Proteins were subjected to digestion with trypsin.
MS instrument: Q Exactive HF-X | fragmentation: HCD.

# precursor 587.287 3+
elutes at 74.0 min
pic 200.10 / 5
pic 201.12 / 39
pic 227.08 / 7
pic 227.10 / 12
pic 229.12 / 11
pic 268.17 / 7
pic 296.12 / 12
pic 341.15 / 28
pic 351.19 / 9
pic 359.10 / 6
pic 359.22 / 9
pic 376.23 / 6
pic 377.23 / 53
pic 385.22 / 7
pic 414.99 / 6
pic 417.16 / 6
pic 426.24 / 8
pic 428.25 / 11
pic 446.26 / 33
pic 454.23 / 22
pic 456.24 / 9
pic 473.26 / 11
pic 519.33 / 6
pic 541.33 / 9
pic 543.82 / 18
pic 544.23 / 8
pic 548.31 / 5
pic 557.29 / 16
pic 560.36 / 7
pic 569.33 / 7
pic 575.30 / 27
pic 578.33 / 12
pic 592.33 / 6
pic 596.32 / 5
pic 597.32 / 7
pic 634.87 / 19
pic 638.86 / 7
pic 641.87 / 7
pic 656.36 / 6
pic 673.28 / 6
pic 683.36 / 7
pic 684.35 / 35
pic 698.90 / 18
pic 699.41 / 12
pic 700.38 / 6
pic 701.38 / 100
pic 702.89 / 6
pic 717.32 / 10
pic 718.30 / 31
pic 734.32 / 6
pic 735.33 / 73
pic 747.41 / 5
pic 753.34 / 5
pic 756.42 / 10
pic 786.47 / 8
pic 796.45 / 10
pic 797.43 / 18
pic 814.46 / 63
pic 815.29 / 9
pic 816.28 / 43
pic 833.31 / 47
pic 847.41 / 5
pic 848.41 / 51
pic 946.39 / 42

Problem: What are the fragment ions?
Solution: 201.12 a2, 227.10 PE internal, 229.12 b2, 341.15 PEN internal, 351.19 b6^2+, 359.22 y3-H2O, 377.23 y3, 417.16 y6^2+, 446.26 y4-H3PO4, 454.23 PENI internal, 473.26 K[Label:2H(4)]PEN internal, 544.23 y4, 569.33 b5-H2O, 575.30 y5-H3PO4, 673.28 y5, 683.36 b6-H2O, 684.35 b6-NH3, 701.38 b6, 735.33 y6-H3PO4, 786.47 a7, 796.45 b7-H2O, 797.43 b7-NH3, 814.46 b7, 815.29 y6-H2O, 816.28 y6-NH3, 833.31 y6, 848.41 y7-H3PO4, 946.39 y7

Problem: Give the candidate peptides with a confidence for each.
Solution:
* DLK[Label:2H(4)]PENILC[Carbamidomethyl]ES[Phospho]PEK[Label:2H(4)] - confident

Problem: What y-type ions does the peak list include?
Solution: y3, y4, y5, y6 and y7.

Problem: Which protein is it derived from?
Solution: MAP kinase-interacting serine/threonine-protein kinase 1 (MKNK1, Q9BUB5), residues 211 to 224.

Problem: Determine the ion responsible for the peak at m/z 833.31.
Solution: m/z: 833.31 | Ion: y6 | Description: the last 6 residues (CESPEK), charge 1+